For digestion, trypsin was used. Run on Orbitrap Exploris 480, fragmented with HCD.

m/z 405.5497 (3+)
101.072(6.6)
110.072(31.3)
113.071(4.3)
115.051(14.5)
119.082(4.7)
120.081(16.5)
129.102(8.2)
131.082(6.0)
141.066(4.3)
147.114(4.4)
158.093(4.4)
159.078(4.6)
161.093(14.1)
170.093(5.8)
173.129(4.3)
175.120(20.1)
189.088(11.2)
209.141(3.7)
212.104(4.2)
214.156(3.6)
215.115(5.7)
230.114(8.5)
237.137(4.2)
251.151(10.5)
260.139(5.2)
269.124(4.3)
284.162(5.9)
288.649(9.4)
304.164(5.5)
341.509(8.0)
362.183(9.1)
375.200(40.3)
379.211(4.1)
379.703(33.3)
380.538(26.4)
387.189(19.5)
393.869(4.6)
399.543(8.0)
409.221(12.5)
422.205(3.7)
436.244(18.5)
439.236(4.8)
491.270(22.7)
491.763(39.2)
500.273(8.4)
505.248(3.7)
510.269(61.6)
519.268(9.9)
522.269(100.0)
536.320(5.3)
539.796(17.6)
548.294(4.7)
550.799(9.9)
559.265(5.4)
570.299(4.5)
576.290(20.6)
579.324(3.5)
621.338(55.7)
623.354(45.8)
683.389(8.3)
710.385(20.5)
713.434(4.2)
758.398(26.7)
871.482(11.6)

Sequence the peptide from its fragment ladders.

Precursor m/z 405.5497, charge 3+, neutral mass 1213.627 Da.

In the y series, reading runs from the C-terminus and begins at water plus a proton (19.018):
y1 175.120: +156.102 = R
y2 304.164: +129.044 = E
y3 375.200: +71.036 = A
y4 522.269: +147.069 = F
y5 621.338: +99.069 = V
y6 758.398: +137.060 = H
y7 871.482: +113.084 = L/I
Step from the final y ion to the whole peptide (MH+): 343.15 = a gap of unknown composition

Result: [343.15 Da]LHVFAER, incomplete where a mass is shown. Each L may be isoleucine.

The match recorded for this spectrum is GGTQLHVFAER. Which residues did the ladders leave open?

The gap of 343.15 is GGTQ, calculated 343.149.
Whole peptide: calculated 1213.620 Da, measured 1213.627.

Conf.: high
Annotation:
Imm-Q: 101.072
Imm-H: 110.072
b2: 115.051
Imm-F: 120.081
int GT-CO: 131.082
int GT-H2O: 141.066
y1-NH3: 158.093
int GT: 159.078
y1: 175.120
int HV-CO: 209.141
int TQ-H2O: 212.104
int TQ: 230.114
int HV: 237.137
int LH: 251.151
b6-H2O++: 288.649
y2: 304.164
y3: 375.200
int QLH: 379.211
y6++: 379.703
precursor-H2O+++: 399.543
y7++: 436.244
b5-H2O: 439.236
y8-H2O++: 491.270
y8-NH3++: 491.763
y8++: 500.273
y4-NH3: 505.248
y4: 522.269
y9++: 550.799
y10-H2O++: 570.299
b6-H2O: 576.290
y5: 621.338
y6: 758.398
y7: 871.482
Apparently also in the isolation window: TSITSFR, charge 2, m/z 406.22; its peaks: b2 189.088, y3 409.221, y4 510.269, y5 623.354, y6 710.385